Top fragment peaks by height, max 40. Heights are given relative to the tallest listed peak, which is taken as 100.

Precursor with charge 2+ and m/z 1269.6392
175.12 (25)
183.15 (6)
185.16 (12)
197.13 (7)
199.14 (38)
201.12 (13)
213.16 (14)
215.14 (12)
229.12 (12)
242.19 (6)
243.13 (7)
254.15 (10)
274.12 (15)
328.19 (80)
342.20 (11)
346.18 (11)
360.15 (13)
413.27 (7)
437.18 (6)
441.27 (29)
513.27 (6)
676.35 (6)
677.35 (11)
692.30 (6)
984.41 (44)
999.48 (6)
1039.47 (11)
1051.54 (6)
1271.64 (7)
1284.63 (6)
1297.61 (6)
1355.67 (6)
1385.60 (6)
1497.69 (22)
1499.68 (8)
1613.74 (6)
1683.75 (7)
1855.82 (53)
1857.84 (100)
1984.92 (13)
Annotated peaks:
692.30: y5
984.41: y7 +YE
1497.69: y12
1984.92: y16
199.14: b2 +VV
328.19: b3 +E
441.27: b4 +I
413.27: a4
342.20: internal-VEI
360.15: internal-PFD
Best match: VVEILKPFDLSVVDYEEIC[+57.0215]DR [highly likely]
Monoisotopic mass: 2537.2723 Da
Mass error: -3.3 ppm
Bond coverage: 7 of 20
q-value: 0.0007
Taxon: Schistosoma mansoni

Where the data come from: The biological source of the sample is Schistosoma mansoni. Sample details: material: male head; time: adult, 45 days after mouse infection; sex: male. Cleavage enzyme: trypsin.